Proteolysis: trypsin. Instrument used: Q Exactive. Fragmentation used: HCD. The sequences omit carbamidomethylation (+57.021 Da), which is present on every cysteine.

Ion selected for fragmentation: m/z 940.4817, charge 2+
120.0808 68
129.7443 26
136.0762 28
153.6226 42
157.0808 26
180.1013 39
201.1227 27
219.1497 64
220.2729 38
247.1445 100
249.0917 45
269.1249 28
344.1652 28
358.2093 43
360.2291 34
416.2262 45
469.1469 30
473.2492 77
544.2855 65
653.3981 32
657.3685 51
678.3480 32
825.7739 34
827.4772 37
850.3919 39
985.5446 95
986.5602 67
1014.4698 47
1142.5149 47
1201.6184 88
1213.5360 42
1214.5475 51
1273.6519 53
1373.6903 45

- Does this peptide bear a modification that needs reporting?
  Yes. On the peptide: oxidation on M4.

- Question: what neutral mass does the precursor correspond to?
  M = (m/z − 1.00728) × 2 = 1878.949 Da.

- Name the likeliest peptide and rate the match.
  VFIM(+15.99)TASEGTGIIAGGPSR (0.99)

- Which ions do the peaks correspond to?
  247.1445: b2; 985.5446: y11; 1201.6184: y13; 473.2492: y5; 120.0808: imm F; 544.2855: y6; 219.1497: a2; 657.3685: y7; 249.0917: int. M(+15.99)T; 416.2262: y4; 827.4772: y9; 360.2291: b3; 678.3480: y15-H2O^2+